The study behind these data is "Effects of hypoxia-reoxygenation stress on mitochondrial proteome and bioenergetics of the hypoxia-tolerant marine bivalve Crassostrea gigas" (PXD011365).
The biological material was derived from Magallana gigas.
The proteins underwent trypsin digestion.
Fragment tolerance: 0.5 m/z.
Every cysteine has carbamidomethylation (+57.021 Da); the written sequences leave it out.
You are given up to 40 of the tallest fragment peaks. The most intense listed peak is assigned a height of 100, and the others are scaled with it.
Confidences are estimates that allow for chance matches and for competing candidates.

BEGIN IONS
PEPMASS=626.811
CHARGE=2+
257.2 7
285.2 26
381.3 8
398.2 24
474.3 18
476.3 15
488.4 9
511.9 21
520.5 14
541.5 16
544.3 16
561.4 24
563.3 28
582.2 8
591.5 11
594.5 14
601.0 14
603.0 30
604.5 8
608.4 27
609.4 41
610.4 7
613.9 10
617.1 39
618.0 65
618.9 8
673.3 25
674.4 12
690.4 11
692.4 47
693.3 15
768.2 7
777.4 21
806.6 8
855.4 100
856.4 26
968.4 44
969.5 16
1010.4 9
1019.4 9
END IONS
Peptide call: GNILYESNQSK
Probability correct: 0.99
Modifications: none
Calculated mass: 1251.6095 Da
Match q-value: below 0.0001
Observed mass: 1251.607 Da
Residues the ladder does not order: G1-N2, N8-Q9, S10-K11
Fragment assignments:
ion	m/z
a3	257.2
b3	285.2
b4-NH3	381.3
b4	398.2
y4	476.3
y9²⁺	541.5
b5-NH3	544.3
b5	561.4
y5	563.3
prec-H2O²⁺	618.0
b6-NH3	673.3
b6	690.4
y6	692.4
y6+i	693.3
b7	777.4
y7	855.4
y7+i	856.4
y8	968.4
y8+i	969.5
b9	1019.4